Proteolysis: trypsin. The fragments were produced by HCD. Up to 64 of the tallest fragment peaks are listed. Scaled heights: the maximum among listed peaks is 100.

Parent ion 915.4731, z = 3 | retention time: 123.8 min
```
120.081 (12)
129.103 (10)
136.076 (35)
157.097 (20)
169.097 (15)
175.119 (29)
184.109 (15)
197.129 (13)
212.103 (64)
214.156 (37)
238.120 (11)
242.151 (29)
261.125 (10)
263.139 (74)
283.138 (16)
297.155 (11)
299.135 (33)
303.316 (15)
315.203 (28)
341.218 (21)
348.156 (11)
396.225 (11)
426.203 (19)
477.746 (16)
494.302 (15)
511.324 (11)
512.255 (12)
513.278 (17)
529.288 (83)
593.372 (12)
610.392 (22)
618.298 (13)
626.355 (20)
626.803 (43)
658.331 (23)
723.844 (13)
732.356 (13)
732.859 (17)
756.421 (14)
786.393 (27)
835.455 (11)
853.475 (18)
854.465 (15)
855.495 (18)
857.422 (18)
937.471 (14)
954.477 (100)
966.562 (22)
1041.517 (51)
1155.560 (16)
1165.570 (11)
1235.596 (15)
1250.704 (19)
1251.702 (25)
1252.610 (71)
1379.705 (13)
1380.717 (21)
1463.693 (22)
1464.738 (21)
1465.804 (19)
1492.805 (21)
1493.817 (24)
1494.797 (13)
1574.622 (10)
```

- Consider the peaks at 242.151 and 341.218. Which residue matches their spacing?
  Delta = 99.067; match: valine (V) (residue mass 99.068).

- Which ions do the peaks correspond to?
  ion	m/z
y1 +R	175.119
y4 +PAW	529.288
y5 +E	658.331
y6 +Q	786.393
y7 +A	857.422
y8 +P	954.477
y8(2+)	477.746
y9 +S	1041.517
y10 +N	1155.560
y11 +P	1252.610
y11(2+)	626.803
y13 +PN	1463.693
y13(2+)	732.356
b2 +QI	242.151
b3 +V	341.218
b5 +LG	511.324
b6 +V	610.392
b8 +QD	853.475
b9 +L	966.562
b14	1492.805
y4-17	512.255
y11-17	1235.596
y11-17(2+)	618.298
y13-17(2+)	723.844
b5-17	494.302
b6-17	593.372
b8-18	835.455
a2	214.156
internal GV-28	129.103
internal GV	157.097
internal PA	169.097
internal PN-28	184.109
internal PN	212.103
internal PAQ	297.155
internal SPN	299.135
y13(2+) M+1	732.859
b14 M+1	1493.817

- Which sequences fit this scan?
  QIVLGVQDLLDSPNPNSPAQEPAWR
ID confidence: 0.99
Could also be: none